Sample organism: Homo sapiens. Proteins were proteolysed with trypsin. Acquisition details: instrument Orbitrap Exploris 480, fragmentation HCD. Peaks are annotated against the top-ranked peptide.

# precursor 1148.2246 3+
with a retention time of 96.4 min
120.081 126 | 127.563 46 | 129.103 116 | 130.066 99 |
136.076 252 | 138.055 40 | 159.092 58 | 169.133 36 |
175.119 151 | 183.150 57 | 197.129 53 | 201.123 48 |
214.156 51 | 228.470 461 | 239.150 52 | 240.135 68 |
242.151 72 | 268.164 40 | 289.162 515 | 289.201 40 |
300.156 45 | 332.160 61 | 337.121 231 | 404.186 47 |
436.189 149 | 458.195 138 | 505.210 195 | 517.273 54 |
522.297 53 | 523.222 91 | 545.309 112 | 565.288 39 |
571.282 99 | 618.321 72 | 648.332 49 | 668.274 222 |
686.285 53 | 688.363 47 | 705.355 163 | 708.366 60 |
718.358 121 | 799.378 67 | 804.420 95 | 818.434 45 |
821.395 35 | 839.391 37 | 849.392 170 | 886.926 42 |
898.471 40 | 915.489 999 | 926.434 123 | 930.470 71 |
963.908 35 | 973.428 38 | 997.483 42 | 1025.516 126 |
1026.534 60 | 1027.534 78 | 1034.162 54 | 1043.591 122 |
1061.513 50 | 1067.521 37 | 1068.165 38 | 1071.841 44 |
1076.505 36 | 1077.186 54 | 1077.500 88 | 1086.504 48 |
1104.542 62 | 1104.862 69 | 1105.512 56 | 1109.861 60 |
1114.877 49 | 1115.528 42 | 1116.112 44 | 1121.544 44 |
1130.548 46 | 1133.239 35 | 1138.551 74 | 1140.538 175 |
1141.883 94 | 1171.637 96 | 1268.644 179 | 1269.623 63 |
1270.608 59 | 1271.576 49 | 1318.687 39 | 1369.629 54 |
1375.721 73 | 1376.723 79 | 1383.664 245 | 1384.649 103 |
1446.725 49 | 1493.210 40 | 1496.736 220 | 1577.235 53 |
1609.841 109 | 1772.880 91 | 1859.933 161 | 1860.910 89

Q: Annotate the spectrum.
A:
175.119  y1 +R
289.162  y2 +N
404.186  y3 +D
517.273  y4 +L
618.321  y5 +T
705.355  y6 +S
818.434  y7 +I
915.489  y8 +P
1043.591  y9 +K
522.297  y9++
1171.637  y10 +Q
1318.687  y11 +F
1375.721  y12 +G
688.363  y12++
1493.210  y26++
1077.186  y28+++ +ED
458.195  b4
571.282  b5 +L
718.358  b6 +F
849.392  b7 +M
926.434  b16++
898.471  y8-NH3
821.395  a7
300.156  int(VEA)
120.081  immonium F
1376.723  y12 iso1

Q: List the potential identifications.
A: RGEDLFMCMDIQLVEALCGFQKPISTLDNR [firm]